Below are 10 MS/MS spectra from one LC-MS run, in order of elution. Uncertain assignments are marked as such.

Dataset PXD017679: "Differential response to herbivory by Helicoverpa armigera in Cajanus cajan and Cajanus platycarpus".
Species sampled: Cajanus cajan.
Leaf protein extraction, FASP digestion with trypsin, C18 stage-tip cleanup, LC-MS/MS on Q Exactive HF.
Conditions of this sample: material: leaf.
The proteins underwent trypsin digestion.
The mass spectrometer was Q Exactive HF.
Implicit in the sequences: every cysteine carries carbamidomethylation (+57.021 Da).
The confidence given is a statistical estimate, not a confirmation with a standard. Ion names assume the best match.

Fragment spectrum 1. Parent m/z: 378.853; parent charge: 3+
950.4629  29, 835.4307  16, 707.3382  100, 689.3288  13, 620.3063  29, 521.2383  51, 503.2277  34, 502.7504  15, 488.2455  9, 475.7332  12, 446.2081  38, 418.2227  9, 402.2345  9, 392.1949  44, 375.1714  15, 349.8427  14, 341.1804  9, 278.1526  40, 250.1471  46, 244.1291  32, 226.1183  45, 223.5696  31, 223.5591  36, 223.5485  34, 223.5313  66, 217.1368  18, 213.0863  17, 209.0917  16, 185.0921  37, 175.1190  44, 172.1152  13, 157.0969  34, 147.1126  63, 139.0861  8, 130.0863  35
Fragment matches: y1-NH3 130.0863; y1 147.1126; a2 157.0969; b2 185.0921; int(PD) 213.0863; int(DK) 244.1291; y2 278.1526; int(PDK) 341.1804; y9^3 349.8427; y3-NH3 375.1714; y3 392.1949; y7^2 418.2227; y8^2 475.7332; y4-H2O 503.2277; y4 521.2383; y5 620.3063; y6-H2O 689.3288; y6 707.3382; y7 835.4307; y8 950.4629
Top candidate: SPDKSVENMK (firm)
Modifications: none
Bond coverage: 9 of 9
Protein: Histidinol dehydrogenase, chloroplastic (KK1_026090, A0A151SB56)
Neutral mass: 1133.537 Da

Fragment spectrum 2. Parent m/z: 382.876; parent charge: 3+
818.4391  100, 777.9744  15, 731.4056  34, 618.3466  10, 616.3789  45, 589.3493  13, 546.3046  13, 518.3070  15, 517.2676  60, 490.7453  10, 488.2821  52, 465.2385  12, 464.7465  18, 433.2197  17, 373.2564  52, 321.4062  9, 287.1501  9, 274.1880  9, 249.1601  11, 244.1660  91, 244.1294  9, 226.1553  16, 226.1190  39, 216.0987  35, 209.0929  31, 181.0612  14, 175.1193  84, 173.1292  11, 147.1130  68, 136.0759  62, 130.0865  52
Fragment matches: a2 173.1292; y1 175.1193; int(SQ) 216.0987; int(DK) 244.1294; y2 274.1880; y3 373.2564; y8-H2O^2 464.7465; y8-NH3^2 465.2385; y4 488.2821; y9^2 517.2676; y5 616.3789; y6 731.4056; y7 818.4391
Top candidate: ISQSDKDVVR (firm)
Modifications: none
Bond coverage: 8 of 9
Protein: Importin-7 isogeny (KK1_019460, A0A151TCS0)
Neutral mass: 1145.606 Da

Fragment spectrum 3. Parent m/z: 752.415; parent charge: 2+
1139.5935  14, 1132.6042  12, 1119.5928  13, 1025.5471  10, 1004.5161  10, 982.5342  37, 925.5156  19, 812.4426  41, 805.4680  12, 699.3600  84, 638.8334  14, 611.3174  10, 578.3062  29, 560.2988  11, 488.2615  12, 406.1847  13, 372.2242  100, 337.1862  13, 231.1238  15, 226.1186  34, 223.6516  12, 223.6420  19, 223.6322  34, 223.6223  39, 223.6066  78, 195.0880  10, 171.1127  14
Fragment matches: int(PNGH) 406.1847; y4 488.2615; y11^2 638.8334; y6 699.3600; b7 805.4680; y7 812.4426; y9 1025.5471; y10 1139.5935
Top candidate: VKHNNVIPNGHFK (firm)
Modifications: none
Bond coverage: 6 of 12
Protein: 60S ribosomal protein L13 (KK1_010697, A0A151TWN9)
Neutral mass: 1502.815 Da

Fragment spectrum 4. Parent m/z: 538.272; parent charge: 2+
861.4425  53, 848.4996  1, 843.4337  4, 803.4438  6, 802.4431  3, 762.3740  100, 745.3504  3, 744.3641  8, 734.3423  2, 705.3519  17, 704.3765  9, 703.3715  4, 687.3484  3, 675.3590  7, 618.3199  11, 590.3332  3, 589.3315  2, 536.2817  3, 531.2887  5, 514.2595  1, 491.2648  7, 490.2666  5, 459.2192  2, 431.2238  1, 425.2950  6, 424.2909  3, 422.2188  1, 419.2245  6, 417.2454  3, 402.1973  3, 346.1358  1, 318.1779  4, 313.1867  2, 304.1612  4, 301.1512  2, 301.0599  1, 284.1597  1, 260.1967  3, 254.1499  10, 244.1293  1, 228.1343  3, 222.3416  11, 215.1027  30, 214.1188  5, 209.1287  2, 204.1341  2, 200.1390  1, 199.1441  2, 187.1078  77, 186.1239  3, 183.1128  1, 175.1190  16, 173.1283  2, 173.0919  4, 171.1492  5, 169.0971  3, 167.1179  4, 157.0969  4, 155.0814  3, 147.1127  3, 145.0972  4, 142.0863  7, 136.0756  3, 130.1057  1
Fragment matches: int(VG) 157.0969; int(VV-CO) 171.1492; y1 175.1190; a2 187.1078; int(VV) 199.1441; int(NI-CO) 200.1390; b2 215.1027; int(NI) 228.1343; int(VGS) 244.1293; y5-NH3^2 301.1512; y2 304.1612; int(GSSN) 346.1358; int(SSNI) 402.1973; y3 417.2454; y8-H2O^2 422.2188; y8^2 431.2238; y4-NH3 514.2595; y4 531.2887; y5 618.3199; y6-H2O 687.3484; y6 705.3519; y7-H2O 744.3641; y7-NH3 745.3504; y7 762.3740; y8-H2O 843.4337; y8 861.4425
Top candidate: DVVGSSNIER (firm)
Modifications: none
Bond coverage: 8 of 9
Protein: Nodal modulator 1 (KK1_030785, A0A151RYF3)
Neutral mass: 1074.529 Da

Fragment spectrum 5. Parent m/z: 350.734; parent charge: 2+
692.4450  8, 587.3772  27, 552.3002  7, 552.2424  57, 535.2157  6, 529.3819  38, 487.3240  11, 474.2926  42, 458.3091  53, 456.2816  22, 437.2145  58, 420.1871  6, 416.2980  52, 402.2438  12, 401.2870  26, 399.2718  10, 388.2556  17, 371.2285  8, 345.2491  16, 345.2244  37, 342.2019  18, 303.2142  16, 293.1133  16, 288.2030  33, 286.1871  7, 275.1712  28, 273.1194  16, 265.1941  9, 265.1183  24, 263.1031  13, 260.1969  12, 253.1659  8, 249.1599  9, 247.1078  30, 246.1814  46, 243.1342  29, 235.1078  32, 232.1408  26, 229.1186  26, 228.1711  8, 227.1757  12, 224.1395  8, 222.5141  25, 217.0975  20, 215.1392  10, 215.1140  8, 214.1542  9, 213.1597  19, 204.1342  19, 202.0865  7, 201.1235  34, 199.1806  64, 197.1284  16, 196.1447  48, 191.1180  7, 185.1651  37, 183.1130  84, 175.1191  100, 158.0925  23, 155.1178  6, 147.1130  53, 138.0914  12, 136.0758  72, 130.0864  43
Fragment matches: a2 199.1806; b2 227.1757; y5-H2O 456.2816; y5 474.2926; y6 587.3772
Top candidate: LLISLAA (speculative); ILISLAA (speculative); LLLSLAA (speculative); LIISLAA (speculative)
The I/L forms fit the peaks equally well.
Neutral mass: 699.453 Da

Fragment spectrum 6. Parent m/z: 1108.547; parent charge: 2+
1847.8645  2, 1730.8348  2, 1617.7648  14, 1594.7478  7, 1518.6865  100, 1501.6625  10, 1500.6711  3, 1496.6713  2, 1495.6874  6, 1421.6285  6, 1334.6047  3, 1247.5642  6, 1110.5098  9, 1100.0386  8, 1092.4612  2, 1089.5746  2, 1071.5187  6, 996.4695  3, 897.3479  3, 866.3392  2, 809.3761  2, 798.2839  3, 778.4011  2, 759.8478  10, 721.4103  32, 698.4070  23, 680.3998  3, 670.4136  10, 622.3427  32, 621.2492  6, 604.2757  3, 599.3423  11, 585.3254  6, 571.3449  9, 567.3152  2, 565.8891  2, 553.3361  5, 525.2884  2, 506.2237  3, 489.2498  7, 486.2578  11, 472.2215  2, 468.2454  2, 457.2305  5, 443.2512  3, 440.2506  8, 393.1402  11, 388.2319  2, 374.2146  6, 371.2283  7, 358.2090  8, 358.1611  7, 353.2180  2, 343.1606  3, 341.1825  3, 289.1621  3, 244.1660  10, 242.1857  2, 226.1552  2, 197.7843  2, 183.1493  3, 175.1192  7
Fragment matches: y1 175.1192; b2 242.1857; y2 289.1621; b3-H2O 353.2180; int(LED) 358.1611; b3 371.2283; y3 388.2319; int(EDIV) 457.2305; b4-H2O 468.2454; b4 486.2578; y4 525.2884; a5 571.3449; b5 599.3423; y5 622.3427; a6 670.4136; b6-H2O 680.3998; b6 698.4070; y6 721.4103; y13^2 759.8478; y14^2 809.3761; y8 996.4695; p-NH3^2 1100.0386; y9 1110.5098; y10 1247.5642; y11 1334.6047; y12 1421.6285; b13 1495.6874; y13-H2O 1500.6711; y13-NH3 1501.6625; y13 1518.6865; b14 1594.7478; y14 1617.7648; y15 1730.8348
Top candidate: KLEDIVPSSHNCDVPHVNR (firm)
Modifications: only the fixed ones
Bond coverage: 16 of 18
Neutral mass: 2215.079 Da

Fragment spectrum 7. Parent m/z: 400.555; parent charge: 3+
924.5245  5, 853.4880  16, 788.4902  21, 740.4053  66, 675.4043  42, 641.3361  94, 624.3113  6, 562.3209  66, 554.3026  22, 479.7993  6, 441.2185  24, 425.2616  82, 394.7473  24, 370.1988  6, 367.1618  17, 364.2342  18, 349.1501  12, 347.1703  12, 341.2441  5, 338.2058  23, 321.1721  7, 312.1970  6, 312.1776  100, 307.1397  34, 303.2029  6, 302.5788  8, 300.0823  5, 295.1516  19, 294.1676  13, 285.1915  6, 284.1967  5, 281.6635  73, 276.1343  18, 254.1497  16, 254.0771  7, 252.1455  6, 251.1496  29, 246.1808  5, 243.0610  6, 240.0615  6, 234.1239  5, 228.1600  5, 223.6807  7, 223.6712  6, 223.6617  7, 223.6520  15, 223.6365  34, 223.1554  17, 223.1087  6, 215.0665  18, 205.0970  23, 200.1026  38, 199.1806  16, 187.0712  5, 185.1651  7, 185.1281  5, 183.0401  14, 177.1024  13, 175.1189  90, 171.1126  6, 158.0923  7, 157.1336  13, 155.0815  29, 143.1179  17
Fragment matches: y1-NH3 158.0923; y1 175.1189; a2 177.1024; int(GAA) 200.1026; b2 205.0970; b3 276.1343; int(ALV) 284.1967; y2-H2O 294.1676; y2-NH3 295.1516; y2 312.1776; y5^2 321.1721; b4 347.1703; y3 441.2185; y4 554.3026; y5-NH3 624.3113; y5 641.3361; y6 740.4053; y7 853.4880; y8 924.5245
Top candidate: FGAALVSLEHR (firm)
Modifications: none
Bond coverage: 9 of 10
Protein: Thymus-specific serine protease (KK1_041923, A0A151R2X8)
Neutral mass: 1198.643 Da

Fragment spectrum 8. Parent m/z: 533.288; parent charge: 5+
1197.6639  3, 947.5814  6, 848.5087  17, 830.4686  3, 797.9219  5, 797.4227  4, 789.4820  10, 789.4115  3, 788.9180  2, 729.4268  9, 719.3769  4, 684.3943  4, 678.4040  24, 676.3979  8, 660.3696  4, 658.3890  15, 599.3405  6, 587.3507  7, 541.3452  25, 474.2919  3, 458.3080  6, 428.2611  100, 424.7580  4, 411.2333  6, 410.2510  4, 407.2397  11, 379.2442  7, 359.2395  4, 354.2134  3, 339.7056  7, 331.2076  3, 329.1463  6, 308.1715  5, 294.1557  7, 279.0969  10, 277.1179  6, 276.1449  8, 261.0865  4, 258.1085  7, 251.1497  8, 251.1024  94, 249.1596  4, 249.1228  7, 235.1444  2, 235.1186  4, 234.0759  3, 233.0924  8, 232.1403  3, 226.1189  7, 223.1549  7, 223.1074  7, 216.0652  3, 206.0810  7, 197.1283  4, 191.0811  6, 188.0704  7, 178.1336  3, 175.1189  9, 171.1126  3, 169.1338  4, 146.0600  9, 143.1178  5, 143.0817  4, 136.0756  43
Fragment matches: immonium Y 136.0756; int(LG-CO) 143.1178; int(PV-CO) 169.1338; int(LG) 171.1126; y1 175.1189; int(PV) 197.1283; int(IH-CO) 223.1549; int(PQ) 226.1189; y2 232.1403; int(HP) 235.1186; a2 251.1024; int(IH) 251.1497; int(QE) 258.1085; b2-H2O 261.0865; b2 279.0969; int(GVH) 294.1557; int(GIH) 308.1715; y3 331.2076; y6^2 339.7056; int(PQK) 354.2134; int(LGVH) 407.2397; y4-H2O 410.2510; y4-NH3 411.2333; y8^2 424.7580; y4 428.2611; y9^2 474.2919; y5 541.3452; y11^2 599.3405; y6 678.4040; y13^2 684.3943; y8 848.5087; y9 947.5814; y11 1197.6639
Top candidate: DYLGVHPQKQEGLSYVGIHIPVGR (good)
Modifications: none
Bond coverage: 11 of 23
Protein: Ferredoxin--nitrite reductase, chloroplastic (KK1_046628, A0A151UD23)
Neutral mass: 2661.404 Da

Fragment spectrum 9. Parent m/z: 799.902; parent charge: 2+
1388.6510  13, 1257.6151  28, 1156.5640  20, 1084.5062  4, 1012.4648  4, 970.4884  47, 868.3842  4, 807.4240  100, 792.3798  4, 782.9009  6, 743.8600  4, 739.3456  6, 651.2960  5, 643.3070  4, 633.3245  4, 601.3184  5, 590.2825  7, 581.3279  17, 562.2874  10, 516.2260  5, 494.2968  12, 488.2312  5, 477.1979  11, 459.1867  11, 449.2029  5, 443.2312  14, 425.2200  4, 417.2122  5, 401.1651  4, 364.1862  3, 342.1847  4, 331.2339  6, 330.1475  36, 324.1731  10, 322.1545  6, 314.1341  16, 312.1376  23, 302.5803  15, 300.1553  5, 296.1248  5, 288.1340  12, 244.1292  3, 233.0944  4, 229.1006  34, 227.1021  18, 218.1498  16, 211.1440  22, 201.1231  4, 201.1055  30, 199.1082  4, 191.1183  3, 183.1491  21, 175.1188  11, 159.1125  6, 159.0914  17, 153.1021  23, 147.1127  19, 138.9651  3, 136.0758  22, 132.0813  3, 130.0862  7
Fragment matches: y1-NH3 130.0862; immonium Y 136.0758; y1 147.1127; immonium W 159.0914; a2 183.1491; int(PE-CO) 199.1082; int(PM-CO) 201.1055; y2-NH3 201.1231; b2 211.1440; y2 218.1498; int(PE) 227.1021; int(PM) 229.1006; int(MT) 233.0944; int(TW) 288.1340; int(PES-H2O) 296.1248; int(PMT-H2O) 312.1376; int(PES) 314.1341; b3-H2O 324.1731; int(PMT) 330.1475; y3 331.2339; b3 342.1847; int(SYL) 364.1862; b4-H2O 425.2200; b4 443.2312; int(YPES) 477.1979; y4 494.2968; int(PMTW) 516.2260; y5 581.3279; int(PESYL) 590.2825; b6 792.3798; y7 807.4240; y8 970.4884; y9 1156.5640; y10 1257.6151; y11 1388.6510
Top candidate: LPMTWYPESYLAK (firm)
Modifications: none
Bond coverage: 10 of 12
Protein: Beta-D-xylosidase 1 (KK1_031084, A0A151RXL7)
Neutral mass: 1597.789 Da

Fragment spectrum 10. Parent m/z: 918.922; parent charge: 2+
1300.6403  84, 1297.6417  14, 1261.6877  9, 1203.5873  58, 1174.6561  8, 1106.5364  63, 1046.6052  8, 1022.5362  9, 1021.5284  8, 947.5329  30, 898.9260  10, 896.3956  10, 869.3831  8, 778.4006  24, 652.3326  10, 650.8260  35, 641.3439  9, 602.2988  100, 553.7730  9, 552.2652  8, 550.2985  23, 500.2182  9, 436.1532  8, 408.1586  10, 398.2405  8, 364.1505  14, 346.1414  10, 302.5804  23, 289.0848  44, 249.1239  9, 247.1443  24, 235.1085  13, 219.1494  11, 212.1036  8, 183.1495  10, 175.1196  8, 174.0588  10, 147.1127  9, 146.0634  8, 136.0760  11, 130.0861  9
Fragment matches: y1-NH3 130.0861; a1 146.0634; y1 147.1127; b1 174.0588; int(FT) 249.1239; b2 289.0848; int(DFT-H2O) 346.1414; int(DFT) 364.1505; a3 408.1586; b3 436.1532; int(PPIED) 552.2652; y10^2 553.7730; y11^2 602.2988; y12^2 650.8260; y6 652.3326; y8 896.3956; y10 1106.5364; y11 1203.5873; y12 1300.6403
Top candidate: [+42.0106]-MDFTPPPIEDGFTAEK (firm)
Modifications: acetylation on the N-terminus
Bond coverage: 9 of 15
Protein: Inosine-5'-monophosphate dehydrogenase (KK1_044882, A0A151QVG2)
Neutral mass: 1835.829 Da
Probable second peptide in the scan: VFVSAASGAVGQLVGQFAK, 2+, precursor 918.50. Ions: b2 247.1443; y5 550.2985; y9 947.5329; y10 1046.6052; y12 1174.6561; y13 1261.6877